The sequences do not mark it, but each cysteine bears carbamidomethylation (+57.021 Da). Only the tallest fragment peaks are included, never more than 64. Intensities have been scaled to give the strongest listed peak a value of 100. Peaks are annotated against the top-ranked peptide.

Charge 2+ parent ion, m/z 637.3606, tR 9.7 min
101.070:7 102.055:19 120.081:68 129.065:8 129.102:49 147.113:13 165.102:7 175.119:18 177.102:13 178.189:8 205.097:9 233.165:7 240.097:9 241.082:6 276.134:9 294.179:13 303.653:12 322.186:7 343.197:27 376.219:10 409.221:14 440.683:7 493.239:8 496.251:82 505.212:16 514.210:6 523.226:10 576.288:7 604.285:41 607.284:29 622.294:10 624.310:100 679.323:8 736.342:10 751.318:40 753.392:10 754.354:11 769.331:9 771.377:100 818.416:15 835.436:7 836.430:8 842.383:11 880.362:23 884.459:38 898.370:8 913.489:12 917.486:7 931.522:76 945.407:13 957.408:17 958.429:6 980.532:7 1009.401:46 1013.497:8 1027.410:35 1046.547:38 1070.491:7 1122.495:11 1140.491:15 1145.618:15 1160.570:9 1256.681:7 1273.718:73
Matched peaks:
mz,ion
101.070,Imm-Q
102.055,Imm-E
120.081,Imm-F
129.102,y1-H2O
147.113,y1
294.179,y2
343.197,b3
376.219,y3-NH3
409.221,y7-NH3 2+
931.522,y8
980.532,b9
1046.547,y9
1145.618,y10
1273.718,p
Putative IDs:
1) KVDPEALQVFK	high
Modified residues: none; Matched intensity: 32%; Bonds covered: 5 of 10; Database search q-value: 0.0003; Measured neutral mass: 1272.707 Da; Order taken from the database: P4-V9

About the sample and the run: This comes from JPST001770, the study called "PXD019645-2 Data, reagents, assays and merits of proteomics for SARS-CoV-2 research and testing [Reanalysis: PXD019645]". The proteins had been digested by trypsin. Spectra from Orbitrap Fusion Lumos.